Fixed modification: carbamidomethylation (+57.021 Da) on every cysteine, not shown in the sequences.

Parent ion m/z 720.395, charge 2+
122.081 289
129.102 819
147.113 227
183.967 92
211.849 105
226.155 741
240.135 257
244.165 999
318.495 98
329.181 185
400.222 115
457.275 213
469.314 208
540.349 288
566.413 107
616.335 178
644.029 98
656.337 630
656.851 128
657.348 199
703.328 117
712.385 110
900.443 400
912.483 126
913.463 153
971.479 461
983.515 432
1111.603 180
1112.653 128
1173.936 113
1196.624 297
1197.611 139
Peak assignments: y2 = 244.165, y1-H2O = 129.102, y2-H2O = 226.155, y13²⁺ = 656.337, b10 = 971.479, y10 = 983.515, b9 = 900.443, b12 = 1196.624, y5 = 540.349, y1 = 147.113, b4 = 457.275, y4 = 469.314, b6 = 657.348, b3 = 329.181, y11 = 1111.603, y9 = 912.483
Proposed sequence: KAEKAEAGDAPKPK
Probability: 0.99
Not ruled out: -
Share of listed intensity explained: 74%; Bond coverage: 9 of 13; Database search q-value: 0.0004

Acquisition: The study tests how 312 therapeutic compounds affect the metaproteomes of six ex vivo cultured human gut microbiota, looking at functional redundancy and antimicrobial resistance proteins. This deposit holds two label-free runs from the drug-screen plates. Sample conditions: organism: human gut metagenome; material: feces (ex vivo cultured gut microbiota). For digestion, trypsin was used. MS2 spectra: HCD, acquired on Orbitrap Exploris 480.